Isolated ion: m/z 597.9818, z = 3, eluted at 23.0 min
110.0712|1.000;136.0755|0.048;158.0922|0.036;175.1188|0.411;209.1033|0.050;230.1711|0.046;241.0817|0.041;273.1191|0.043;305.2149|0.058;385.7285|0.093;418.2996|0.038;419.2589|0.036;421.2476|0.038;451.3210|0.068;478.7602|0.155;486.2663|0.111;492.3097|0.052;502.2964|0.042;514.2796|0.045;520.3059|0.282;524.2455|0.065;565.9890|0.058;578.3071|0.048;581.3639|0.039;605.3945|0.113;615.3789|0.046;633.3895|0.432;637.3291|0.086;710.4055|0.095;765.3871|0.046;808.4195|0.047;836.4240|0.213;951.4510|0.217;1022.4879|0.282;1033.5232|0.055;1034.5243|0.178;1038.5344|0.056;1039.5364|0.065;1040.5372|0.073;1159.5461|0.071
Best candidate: [+304.2071]-GGTLHADAQLYADR, 0.99
Modified residues: a TMTpro tag on the N-terminus; Precursor error: -0.0 ppm; Explained intensity: 80%; Order not shown by the fragments: G1-G2, Y11-D13
Peak annotations: 175.1188 = y1 | 524.2455 = y4 | 637.3291 = y5 | 765.3871 = y6 | 836.4240 = y7 | 951.4510 = y8 | 1022.4879 = y9 | 1159.5461 = y10 | 419.2589 = b2 | 520.3059 = b3 | 633.3895 = b4 | 385.7285 = b5++ | 421.2476 = b6++ | 478.7602 = b7++ | 514.2796 = b8++ | 578.3071 = b9++ | 158.0922 = y1-NH3 | 273.1191 = y2-NH3 | 502.2964 = b3-H2O | 615.3789 = b4-H2O | 492.3097 = a3 | 605.3945 = a4 | 209.1033 = HA internal | 110.0712 = H immonium | 136.0755 = Y immonium | 305.2149 = whole tag

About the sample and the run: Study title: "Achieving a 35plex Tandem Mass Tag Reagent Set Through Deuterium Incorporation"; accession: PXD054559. Biological source: Homo sapiens. The sample: material: cells. The protease used was trypsin. MS2 fragmentation method: HCD.